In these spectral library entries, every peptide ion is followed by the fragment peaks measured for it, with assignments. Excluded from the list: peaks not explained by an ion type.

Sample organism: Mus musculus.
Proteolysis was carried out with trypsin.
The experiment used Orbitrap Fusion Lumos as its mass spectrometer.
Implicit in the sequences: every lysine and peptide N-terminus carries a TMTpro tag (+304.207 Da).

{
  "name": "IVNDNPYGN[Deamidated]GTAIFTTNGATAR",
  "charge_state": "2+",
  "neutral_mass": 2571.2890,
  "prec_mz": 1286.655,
  "data": [[175.12,11,"y1"],[305.21,31,"intact tag"],[390.30,44,"a1"],[418.30,69,"b1"],[475.26,18,"y5"],[489.37,4,"a2"],[517.37,33,"b2"],[572.28,5,"y6-NH3"],[631.41,11,"b3"],[746.43,47,"b4"],[791.40,7,"y8"],[832.49,8,"a5"],[843.45,5,"b5-NH3"],[860.48,38,"b5"],[938.47,19,"y9"],[957.52,5,"b6"],[1051.55,5,"y10"],[1120.60,7,"b7"],[1177.62,5,"b8"],[1263.64,11,"y13-NH3"],[1275.62,5,"b9-NH3"],[1280.66,100,"y13"],[1292.64,10,"b9"],[1349.67,6,"b10"],[1378.66,8,"y14-NH3"],[1395.69,11,"y14"],[1452.71,9,"y15"],[1695.79,5,"y17-NH3"],[1712.82,10,"y17"],[1826.87,6,"y18"]]
}
Estimated probability: 0.99

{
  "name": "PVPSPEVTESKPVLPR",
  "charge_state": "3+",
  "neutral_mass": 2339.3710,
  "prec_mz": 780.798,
  "data": [[169.13,5,"internal VP-CO"],[175.12,11,"y1"],[185.09,3,"internal PS"],[197.13,5,"internal VP"],[199.11,4,"internal PE-CO"],[227.10,11,"internal PE"],[255.14,13,"y2-NH3"],[272.17,21,"y2"],[305.21,44,"intact tag"],[326.17,5,"internal PEV"],[374.27,5,"a1"],[385.25,7,"y3"],[411.19,5,"internal PSPE"],[473.34,49,"a2"],[501.33,100,"b2"],[581.38,33,"y5"],[657.42,5,"a4"],[685.42,28,"b4"],[920.53,21,"y14++"],[1013.68,8,"y6"],[1100.71,17,"y7"],[1229.75,12,"y8"],[1240.66,4,"b9"],[1330.80,17,"y9"],[1429.87,16,"y10"],[1558.91,4,"y11"],[1655.96,33,"y12"],[1742.99,4,"y13"],[1744.00,7,"y13 isotope"],[1760.01,5,"b11"],[1822.03,15,"y14-H2O"],[1840.05,25,"y14"],[1939.11,5,"y15"]]
}
Estimated probability: 0.99

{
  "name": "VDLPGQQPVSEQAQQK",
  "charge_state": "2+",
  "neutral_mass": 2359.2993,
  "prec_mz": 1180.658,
  "data": [[283.14,7,"internal PGQ"],[305.21,17,"intact tag"],[376.29,13,"a1"],[404.28,26,"b1"],[411.20,8,"internal PGQQ"],[451.32,26,"y1"],[519.31,100,"b2"],[541.26,5,"internal PVSEQ"],[579.38,13,"y2"],[604.40,10,"a3"],[607.32,5,"internal PGQQPV"],[612.29,3,"internal PVSEQA"],[632.39,43,"b3"],[690.41,6,"y3-NH3"],[707.44,15,"y3"],[778.47,16,"y4"],[786.46,5,"b5"],[864.96,3,"y13++"],[886.53,5,"a6"],[889.50,5,"y5-NH3"],[906.53,11,"y5"],[914.52,15,"b6"],[1014.59,5,"a7"],[1035.57,6,"y6"],[1042.58,28,"b7"],[1122.61,17,"y7"],[1210.71,4,"a9"],[1221.67,4,"y8"],[1238.71,4,"b9"],[1301.71,5,"y9-NH3"],[1318.73,36,"y9"],[1711.88,4,"y13-NH3"],[1728.91,11,"y13"]]
}
Estimated probability: 0.99